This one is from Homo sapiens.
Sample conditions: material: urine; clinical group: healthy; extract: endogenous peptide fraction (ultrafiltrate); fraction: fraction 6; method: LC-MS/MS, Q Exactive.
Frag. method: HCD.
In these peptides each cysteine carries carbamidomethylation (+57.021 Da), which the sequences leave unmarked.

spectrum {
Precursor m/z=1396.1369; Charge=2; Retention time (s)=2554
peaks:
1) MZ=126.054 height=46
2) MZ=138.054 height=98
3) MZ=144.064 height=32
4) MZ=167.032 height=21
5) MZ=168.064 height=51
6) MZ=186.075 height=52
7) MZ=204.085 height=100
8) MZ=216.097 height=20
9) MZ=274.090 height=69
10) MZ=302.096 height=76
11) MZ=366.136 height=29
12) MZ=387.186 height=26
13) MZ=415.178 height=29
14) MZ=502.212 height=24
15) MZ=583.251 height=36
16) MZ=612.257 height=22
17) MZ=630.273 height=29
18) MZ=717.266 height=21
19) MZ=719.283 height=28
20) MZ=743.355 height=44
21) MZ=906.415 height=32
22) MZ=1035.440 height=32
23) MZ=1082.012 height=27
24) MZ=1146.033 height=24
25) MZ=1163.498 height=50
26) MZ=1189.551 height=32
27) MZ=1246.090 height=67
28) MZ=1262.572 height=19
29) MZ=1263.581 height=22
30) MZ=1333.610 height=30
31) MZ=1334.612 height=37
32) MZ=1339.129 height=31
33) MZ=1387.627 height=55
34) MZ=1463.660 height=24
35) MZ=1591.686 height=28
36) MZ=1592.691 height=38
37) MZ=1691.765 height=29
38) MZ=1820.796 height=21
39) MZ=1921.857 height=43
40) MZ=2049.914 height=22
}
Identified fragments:
ion	m/z
y7	906.415
y8 +E	1035.440
y9 +Q	1163.498
y10 +V	1262.572
y11 +A	1333.610
y13 +EE	1591.686
b3 +DAD	302.096
b4 +L	415.178
b5 +S	502.212
b6 +Q	630.273
b7 +L	743.355
y3-H2O	387.186
b6-H2O	612.257
precursor-NH3^2+	1387.627
y10 isotope	1263.581
y11 isotope	1334.612
y13 isotope	1592.691
Interpretation: DADLSQLQTEVEEAVQECRNAEEK
Probability correct: 0.90
Calculated monoisotopic mass: 2790.2614 Da
Taxon: Homo sapiens
Neutral mass: 2790.259 Da